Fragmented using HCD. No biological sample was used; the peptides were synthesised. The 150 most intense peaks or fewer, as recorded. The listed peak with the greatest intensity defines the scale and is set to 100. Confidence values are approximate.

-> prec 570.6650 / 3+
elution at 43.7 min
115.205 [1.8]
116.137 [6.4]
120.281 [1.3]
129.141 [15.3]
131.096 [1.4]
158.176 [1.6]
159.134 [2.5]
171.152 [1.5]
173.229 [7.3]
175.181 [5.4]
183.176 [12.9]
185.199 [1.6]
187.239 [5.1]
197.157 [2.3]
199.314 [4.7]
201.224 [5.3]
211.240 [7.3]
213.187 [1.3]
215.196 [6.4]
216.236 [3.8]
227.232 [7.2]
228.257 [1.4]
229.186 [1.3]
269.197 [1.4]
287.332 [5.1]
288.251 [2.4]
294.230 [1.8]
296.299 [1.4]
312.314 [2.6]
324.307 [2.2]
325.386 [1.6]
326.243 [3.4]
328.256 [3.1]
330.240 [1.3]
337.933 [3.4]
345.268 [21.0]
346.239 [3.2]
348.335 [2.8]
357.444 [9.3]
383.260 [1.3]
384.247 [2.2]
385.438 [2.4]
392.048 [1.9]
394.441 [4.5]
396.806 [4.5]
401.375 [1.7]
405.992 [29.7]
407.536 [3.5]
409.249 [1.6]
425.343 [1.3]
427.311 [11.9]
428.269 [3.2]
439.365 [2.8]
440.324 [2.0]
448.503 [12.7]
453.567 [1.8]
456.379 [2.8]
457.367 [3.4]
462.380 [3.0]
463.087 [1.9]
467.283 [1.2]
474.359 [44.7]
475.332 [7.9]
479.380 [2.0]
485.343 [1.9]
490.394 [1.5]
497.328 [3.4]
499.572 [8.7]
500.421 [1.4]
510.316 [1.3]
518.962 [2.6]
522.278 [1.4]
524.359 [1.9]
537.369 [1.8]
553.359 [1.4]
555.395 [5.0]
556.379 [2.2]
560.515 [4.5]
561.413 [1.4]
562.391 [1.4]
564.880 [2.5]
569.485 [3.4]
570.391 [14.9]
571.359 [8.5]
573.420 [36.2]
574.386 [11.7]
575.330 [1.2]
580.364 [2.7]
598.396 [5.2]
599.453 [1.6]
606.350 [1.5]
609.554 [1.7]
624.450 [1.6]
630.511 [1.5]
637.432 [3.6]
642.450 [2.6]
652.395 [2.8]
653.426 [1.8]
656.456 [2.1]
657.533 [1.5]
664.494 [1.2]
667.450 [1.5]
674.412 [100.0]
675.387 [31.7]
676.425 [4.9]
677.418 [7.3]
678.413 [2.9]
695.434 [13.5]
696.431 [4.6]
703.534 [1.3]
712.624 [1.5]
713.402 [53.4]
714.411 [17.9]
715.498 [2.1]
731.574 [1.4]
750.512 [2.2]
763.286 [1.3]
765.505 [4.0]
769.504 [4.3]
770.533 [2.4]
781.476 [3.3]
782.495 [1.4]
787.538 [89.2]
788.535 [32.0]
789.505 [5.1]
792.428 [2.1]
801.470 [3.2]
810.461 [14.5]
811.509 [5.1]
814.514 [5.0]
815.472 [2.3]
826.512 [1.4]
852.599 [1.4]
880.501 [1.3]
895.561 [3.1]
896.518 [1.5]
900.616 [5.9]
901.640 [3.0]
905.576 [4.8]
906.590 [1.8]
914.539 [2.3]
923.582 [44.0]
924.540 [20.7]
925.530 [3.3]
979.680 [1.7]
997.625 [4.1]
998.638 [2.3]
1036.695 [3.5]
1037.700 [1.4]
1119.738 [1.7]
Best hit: ASKPTLDPIITVEGLR
Probability correct: 60%
Competing matches: anything else, probability 40%
Measured neutral mass: 1708.973 Da
Annotated peaks: 792.428 is b8-H2O+